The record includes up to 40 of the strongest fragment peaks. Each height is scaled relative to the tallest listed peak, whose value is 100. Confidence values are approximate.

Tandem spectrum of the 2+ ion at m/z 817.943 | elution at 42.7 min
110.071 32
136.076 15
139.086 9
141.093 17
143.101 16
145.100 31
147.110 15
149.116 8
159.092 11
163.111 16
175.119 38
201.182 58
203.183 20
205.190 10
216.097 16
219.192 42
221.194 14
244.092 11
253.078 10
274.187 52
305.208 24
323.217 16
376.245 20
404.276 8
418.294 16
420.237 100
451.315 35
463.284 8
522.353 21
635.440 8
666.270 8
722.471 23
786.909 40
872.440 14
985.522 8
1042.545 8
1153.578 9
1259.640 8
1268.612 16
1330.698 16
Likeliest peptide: [iTRAQ8plex]-ASVWLGQEADVR (confidence 90%)
Modifications: an iTRAQ 8-plex tag on the N-terminus
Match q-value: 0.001
Protein's organism: Penaeus vannamei
Residues whose order the peaks leave open: V3-D10
Ions assigned: {"y2+": 274.187, "y1+": 175.119, "b1+": 376.245, "imm(W)": 159.092, "y11+": 1259.640, "b2+": 463.284}

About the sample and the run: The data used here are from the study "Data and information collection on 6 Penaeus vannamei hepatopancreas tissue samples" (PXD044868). This sample is of Penaeus vannamei origin. The sample: material: hepatopancreas; treatment: white spot syndrome virus infection; time: 12 h post infection. Proteins were subjected to digestion with trypsin. Measured on Q Exactive HF.